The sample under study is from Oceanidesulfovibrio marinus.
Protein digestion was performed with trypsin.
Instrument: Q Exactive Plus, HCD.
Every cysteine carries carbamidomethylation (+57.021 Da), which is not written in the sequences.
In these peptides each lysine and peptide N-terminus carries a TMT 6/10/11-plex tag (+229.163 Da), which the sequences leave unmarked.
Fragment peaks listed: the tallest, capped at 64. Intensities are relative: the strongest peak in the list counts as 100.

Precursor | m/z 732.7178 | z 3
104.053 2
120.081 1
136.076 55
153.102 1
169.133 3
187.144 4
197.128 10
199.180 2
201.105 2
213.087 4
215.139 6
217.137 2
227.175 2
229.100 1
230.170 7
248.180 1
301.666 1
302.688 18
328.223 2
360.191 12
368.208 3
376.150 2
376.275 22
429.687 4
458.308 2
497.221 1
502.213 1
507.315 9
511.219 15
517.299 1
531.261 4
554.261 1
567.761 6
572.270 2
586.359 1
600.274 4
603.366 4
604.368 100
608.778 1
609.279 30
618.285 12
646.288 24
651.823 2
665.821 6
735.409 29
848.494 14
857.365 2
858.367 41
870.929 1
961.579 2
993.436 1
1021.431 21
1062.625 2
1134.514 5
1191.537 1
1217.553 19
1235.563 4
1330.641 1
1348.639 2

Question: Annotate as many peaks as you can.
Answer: y1 +K = 376.28; y2 +M = 507.32; y3 +P = 604.37; y3 2+ = 302.69; y4 +M = 735.41; y4 2+ = 368.21; y5 +I = 848.49; y6 +I = 961.58; y7 +T = 1062.63; b3 +GED = 531.26; b4 +D = 646.29; b6 +PD = 858.37; b7 +Y = 1021.43; b8 +L = 1134.51; b9 +T = 1235.56; b10 +I = 1348.64; y3-H2O = 586.36; b9-H2O = 1217.55; b10-H2O = 1330.64; a7 = 993.44; int. LT-CO = 187.14; int. LT-H2O = 197.13; int. II-CO = 199.18; int. MP-CO = 201.11; int. DP = 213.09; int. LT = 215.14; int. II = 227.18; int. MP = 229.10; int. LTI = 328.22; int. PDY = 376.15; immonium M = 104.05; immonium Y = 136.08; intact tag = 230.17

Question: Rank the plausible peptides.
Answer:
* GEDDPDYLTIIMPMK (high, 99%)

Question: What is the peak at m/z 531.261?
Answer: It is b3 at m/z 531.261: the first 3 residues (GED), charge 1+.

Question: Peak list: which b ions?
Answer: b3, b4, b6, b7, b8, b9 and b10.

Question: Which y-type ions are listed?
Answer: y1, y2, y3, y4, y5, y6 and y7.